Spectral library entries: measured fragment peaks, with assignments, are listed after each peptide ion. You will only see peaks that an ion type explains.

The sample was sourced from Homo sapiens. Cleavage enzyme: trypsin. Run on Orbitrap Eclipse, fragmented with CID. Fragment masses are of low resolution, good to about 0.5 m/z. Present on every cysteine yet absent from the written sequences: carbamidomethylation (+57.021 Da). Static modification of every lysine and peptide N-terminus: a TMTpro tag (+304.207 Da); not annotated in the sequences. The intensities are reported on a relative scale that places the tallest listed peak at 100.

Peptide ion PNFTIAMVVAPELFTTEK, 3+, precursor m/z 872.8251
451.3 49 y1
452.3 11 y1 isotope
580.3 60 y2
581.4 14 y2 isotope
590.0 82 b8 2+
635.0 41 y8 2+
639.5 87 b9 2+
670.5 16 y9 2+
675.0 72 b10 2+
681.4 27 y3
746.4 11 b4-H2O
782.4 30 y4
844.6 34 b13 2+
917.9 28 b14 2+ or y14-H2O 2+
929.4 21 y5
948.5 11 b6
1010.3 100 b16-H2O 2+
1079.5 11 b7
1178.6 14 b8
1268.7 57 y8
1269.7 32 y8 isotope
1277.7 31 b9
1278.7 18 b9 isotope
1348.7 48 b10
1349.7 28 b10 isotope
Certainty: almost certain, 99%